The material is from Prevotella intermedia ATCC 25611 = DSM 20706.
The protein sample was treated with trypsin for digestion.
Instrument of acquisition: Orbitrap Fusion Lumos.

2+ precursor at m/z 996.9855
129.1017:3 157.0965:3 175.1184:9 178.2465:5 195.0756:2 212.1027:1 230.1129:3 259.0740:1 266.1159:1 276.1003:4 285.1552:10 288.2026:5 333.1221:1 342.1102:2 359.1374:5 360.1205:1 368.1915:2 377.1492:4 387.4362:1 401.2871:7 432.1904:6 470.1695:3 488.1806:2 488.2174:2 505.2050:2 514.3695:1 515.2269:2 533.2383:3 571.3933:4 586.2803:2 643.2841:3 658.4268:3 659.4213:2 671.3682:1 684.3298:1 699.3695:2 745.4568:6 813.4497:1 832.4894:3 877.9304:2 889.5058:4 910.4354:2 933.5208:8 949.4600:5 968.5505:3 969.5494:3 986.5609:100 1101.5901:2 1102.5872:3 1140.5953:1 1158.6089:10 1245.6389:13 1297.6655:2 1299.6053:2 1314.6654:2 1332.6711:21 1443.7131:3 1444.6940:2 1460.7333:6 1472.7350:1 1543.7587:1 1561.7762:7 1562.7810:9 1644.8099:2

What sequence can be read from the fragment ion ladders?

In neutral form, the 2+ precursor at m/z 996.9855 has a mass of 1991.956 Da.

y series from the C-terminal end, starting value H2O + H+ (19.018):
y1 175.1184: +156.1006 = R
y2 288.2026: +113.0842 = L/I
y3 401.2871: +113.0845 = L/I
y4 514.3695: +113.0824 = L/I
y5 571.3933: +57.0238 = G
y6 658.4268: +87.0335 = S
y7 745.4568: +87.0300 = S
y8 832.4894: +87.0326 = S
y9 889.5058: +57.0164 = G
y10 986.5609: +97.0551 = P
y11 1101.5901: +115.0292 = D
y12 1158.6089: +57.0188 = G
y13 1245.6389: +87.0300 = S
y14 1332.6711: +87.0322 = S
y15 1460.7333: +128.0622 = Q
y16 1561.7762: +101.0429 = T
Subtract the last y ion from the whole peptide (MH+): 431.19 = an unread stretch

b ions, from the N-terminus, starting at a proton (1.007):
b(n) 157.0965: +156.0892 = tentatively R, or G + V, order unknown
b(n) 285.1552: +128.0587 = Q
b(n) 432.1904: +147.0352 = M(+15.99)
b(n) 533.2383: +101.0479 = T

The steps fix <156.0892>QM[+15.9949]TQSSGDPGSSSGLLLR, where a mass stands for residues that they leave open. Mass does not tell L from I, so L stands for either.

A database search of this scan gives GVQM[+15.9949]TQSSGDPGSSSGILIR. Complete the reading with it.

156.0892: GV, 156.090 by calculation
Calculated mass 1991.958 Da; observed 1991.956 Da.

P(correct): 0.99
Fragment ions: 129.1017 is a2, 157.0965 is b2, 175.1184 is y1, 212.1027 is int. TQ-H2O, 230.1129 is int. TQ, 276.1003 is int. QM[+15.9949], 285.1552 is b3, 288.2026 is y2, 359.1374 is int. QM[+15.9949]T-H2O, 368.1915 is b4-CH4SO, 377.1492 is int. QM[+15.9949]T, 401.2871 is y3, 432.1904 is b4, 505.2050 is int. QM[+15.9949]TQ, 514.3695 is y4, 515.2269 is b5-H2O, 533.2383 is b5, 571.3933 is y5, 643.2841 is b6-H2O, 658.4268 is y6, 684.3298 is b7-CH4SO, 745.4568 is y7, 832.4894 is y8, 889.5058 is y9, 910.4354 is y18-NH3(2+), 968.5505 is y10-H2O, 986.5609 is y10, 1101.5901 is y11, 1140.5953 is y12-H2O, 1158.6089 is y12, 1245.6389 is y13, 1314.6654 is y14-H2O, 1332.6711 is y14, 1443.7131 is y15-NH3, 1460.7333 is y15, 1543.7587 is y16-H2O, 1561.7762 is y16, 1562.7810 is y16 isotope, 1644.8099 is y17-CH4SO